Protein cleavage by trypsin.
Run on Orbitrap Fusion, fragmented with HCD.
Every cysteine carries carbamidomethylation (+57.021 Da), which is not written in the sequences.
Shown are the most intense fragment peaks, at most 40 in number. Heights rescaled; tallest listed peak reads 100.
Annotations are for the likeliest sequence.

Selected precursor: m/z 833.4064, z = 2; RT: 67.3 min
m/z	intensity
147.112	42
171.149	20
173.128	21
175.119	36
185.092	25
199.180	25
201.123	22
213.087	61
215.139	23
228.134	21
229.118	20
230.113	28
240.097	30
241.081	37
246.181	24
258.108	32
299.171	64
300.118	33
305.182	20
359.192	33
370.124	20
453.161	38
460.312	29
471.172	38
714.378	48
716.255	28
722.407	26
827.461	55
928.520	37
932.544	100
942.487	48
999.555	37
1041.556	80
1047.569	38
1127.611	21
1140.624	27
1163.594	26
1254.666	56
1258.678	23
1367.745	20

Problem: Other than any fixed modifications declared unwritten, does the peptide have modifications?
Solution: No.

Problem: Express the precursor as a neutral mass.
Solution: Multiplying (m/z − 1.00728) by 2 gives a neutral mass of 1664.798 Da.

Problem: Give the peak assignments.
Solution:
- y8, 932.54
- y1, 147.11
- b4-NH3, 471.17
- y9, 1047.57
- b2-NH3, 241.08
- b2, 258.11
- b2-H2O, 240.10
- y4, 460.31
- a2, 230.11
- b6-H2O, 716.26
- y6, 722.41
- y2, 246.18
- b3-NH3, 370.12

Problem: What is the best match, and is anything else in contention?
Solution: QEETMDPIFDTIVK (confidence 99%)

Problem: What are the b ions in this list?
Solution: b2.

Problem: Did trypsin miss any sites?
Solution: No.